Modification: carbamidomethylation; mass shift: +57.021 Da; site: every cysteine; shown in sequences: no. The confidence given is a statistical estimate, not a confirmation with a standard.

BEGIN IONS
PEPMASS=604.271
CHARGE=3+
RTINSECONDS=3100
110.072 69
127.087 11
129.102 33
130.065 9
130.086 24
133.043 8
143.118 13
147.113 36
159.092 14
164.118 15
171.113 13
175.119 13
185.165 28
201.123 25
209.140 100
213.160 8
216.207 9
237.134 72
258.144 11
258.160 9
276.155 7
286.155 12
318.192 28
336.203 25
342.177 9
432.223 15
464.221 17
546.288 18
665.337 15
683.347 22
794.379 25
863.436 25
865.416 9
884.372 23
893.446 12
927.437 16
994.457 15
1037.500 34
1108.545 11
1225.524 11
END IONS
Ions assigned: 209.14: a2, 237.13: b2, 110.07: imm(H), 147.11: y1, 129.10: y1-H2O, 318.19: b3-H2O, 863.44: y8-CH4SO, 336.20: b3, 130.09: y1-NH3, 884.37: b7, 683.35: y6, 546.29: y5, 464.22: y8 2+, 927.44: y8, 432.22: y8-CH4SO 2+, 665.34: y6-H2O, 159.09: imm(W), 286.16: int(VW), 258.14: y2-H2O, 1225.52: y11-CH4SO, 342.18: y6 2+, 258.16: int(VW-CO), 133.04: imm(C(cam)), 276.16: y2
Match: HVVWSCDPM[Oxidation]HGNVEK (almost certain)
Mods: oxidation on M9; Chemical formula: C77H115N23O24S2; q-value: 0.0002

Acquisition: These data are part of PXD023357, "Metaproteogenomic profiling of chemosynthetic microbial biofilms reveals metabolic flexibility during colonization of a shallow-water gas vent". The sample: organism: microbial mat metagenome (Epsilon- and Gammaproteobacteria); material: filamentous microbial biofilm; setting: shallow-water marine gas vent, about 3 m depth; extract: total protein, Laemmli buffer and urea, in-gel trypsin digest; method: label-free nanoLC-MS/MS, C18, Q Exactive HF, data-dependent acquisition. Digestion protease: trypsin.